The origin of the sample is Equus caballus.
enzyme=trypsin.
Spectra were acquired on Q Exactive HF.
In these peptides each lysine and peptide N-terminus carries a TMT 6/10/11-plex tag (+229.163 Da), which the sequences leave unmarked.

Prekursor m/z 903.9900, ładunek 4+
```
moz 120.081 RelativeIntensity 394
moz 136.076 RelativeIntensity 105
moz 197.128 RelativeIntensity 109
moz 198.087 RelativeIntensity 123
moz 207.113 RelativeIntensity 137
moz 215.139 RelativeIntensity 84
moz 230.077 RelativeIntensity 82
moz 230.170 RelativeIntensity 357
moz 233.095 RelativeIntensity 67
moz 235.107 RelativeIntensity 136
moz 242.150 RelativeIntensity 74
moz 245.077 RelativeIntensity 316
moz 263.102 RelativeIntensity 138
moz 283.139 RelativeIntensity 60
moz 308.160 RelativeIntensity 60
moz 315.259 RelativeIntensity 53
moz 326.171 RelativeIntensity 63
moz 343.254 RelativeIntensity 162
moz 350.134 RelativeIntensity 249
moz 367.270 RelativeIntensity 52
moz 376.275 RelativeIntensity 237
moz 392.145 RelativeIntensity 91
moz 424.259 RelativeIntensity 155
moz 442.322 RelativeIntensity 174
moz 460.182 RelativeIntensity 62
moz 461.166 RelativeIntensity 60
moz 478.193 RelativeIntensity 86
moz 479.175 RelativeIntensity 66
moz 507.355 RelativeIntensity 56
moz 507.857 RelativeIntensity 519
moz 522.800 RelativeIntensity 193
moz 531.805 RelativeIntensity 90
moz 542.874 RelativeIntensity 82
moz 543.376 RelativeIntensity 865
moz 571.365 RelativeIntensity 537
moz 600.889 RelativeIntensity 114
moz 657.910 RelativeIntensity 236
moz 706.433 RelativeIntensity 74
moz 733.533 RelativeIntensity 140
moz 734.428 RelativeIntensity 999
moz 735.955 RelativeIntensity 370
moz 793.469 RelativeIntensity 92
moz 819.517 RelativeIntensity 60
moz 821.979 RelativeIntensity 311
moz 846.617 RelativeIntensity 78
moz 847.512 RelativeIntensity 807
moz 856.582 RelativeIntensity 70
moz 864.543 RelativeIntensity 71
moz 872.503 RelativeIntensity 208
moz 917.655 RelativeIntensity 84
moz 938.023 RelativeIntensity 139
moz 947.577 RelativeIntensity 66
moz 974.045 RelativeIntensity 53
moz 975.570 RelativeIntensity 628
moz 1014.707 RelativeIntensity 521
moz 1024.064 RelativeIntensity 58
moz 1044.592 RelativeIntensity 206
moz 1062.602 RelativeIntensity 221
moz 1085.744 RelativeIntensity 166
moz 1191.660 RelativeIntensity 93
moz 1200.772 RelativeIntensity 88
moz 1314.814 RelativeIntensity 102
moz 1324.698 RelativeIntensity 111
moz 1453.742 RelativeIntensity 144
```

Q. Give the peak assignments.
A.
m/z 376.275: y1
m/z 733.533: y2
m/z 367.270: y2++
m/z 846.617: y3
m/z 917.655: y4
m/z 1014.707: y5
m/z 507.857: y5++
m/z 1085.744: y6
m/z 543.376: y6++
m/z 1200.772: y7
m/z 600.889: y7++
m/z 1314.814: y8
m/z 657.910: y8++
m/z 735.955: y10++
m/z 793.469: y11++
m/z 821.979: y12++
m/z 872.503: y13++
m/z 938.023: y14++
m/z 1024.064: y16++
m/z 343.254: b1
m/z 442.322: b2
m/z 571.365: b3
m/z 734.428: b4
m/z 847.512: b5
m/z 975.570: b6
m/z 1062.602: b7
m/z 1324.698: b9
m/z 1453.742: b10
m/z 1044.592: b7-H2O
m/z 1191.660: b8-H2O
m/z 315.259: a1
m/z 706.433: a4
m/z 819.517: a5
m/z 947.577: a6
m/z 197.128: internal IT-H2O
m/z 207.113: internal SF-CO
m/z 215.139: internal IT
m/z 230.077: internal ND
m/z 233.095: internal MT
m/z 235.107: internal SF
m/z 242.150: internal LQ
m/z 245.077: internal DE
m/z 263.102: internal FD
m/z 350.134: internal SFD
m/z 392.145: internal FDE
m/z 478.193: internal QSFD
m/z 479.175: internal SFDE
m/z 120.081: imm F
m/z 136.076: imm Y
m/z 230.170: whole tag

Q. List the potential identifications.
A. IVEYLQSFDEITAMTGDGVNDAPALKK (99%)

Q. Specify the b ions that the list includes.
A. b1, b2, b3, b4, b5, b6, b7, b9 and b10.

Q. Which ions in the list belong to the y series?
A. y1, y2, y3, y4, y5, y6, y7, y8, y10, y11, y12, y13, y14 and y16.

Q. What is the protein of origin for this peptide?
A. Calcium-transporting ATPase (ATP2A1, A0A5F5PZQ9), residues 686 to 712.